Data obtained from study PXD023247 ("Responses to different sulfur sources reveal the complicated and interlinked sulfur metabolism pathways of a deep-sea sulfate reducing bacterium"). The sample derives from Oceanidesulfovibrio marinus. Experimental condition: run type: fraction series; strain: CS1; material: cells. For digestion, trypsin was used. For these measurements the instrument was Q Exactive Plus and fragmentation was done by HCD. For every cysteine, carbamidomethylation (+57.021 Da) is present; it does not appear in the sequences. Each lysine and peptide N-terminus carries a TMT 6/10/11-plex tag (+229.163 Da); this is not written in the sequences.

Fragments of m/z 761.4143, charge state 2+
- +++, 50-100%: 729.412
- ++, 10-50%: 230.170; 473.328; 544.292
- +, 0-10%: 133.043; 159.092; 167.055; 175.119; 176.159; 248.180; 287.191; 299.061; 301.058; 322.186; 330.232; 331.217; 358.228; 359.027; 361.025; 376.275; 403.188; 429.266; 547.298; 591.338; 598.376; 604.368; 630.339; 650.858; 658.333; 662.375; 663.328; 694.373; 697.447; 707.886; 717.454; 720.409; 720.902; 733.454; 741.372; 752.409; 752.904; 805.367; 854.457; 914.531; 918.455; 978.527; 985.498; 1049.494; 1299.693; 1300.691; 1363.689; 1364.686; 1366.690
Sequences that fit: {"GAADNM(ox)LMPK": "almost certain"}
Modified residues: oxidation on M6
Formula: C59[13C]8H114N14[15N]2O19S2
Theoretical neutral mass: 1520.8097 Da
Mass error: +2.9 ppm
Bonds covered: 9 of 9
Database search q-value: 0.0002
Precursor neutral mass: 1520.814 Da
Identified fragments:
ion	m/z
intact tag	230.170
b1	287.191
a2	330.232
b2	358.228
y1	376.275
b3	429.266
y2	473.328
b4	544.292
y3	604.368
a5	630.339
b5	658.333
y4	717.454
precursor-CH4SO++	729.412
b6-CH4SO	741.372
precursor-H2O++	752.409
precursor-NH3++	752.904
b6	805.367
b7-CH4SO	854.457
y6-CH4SO	914.531
b7	918.455
y6	978.527
b8-CH4SO	985.498
b8	1049.494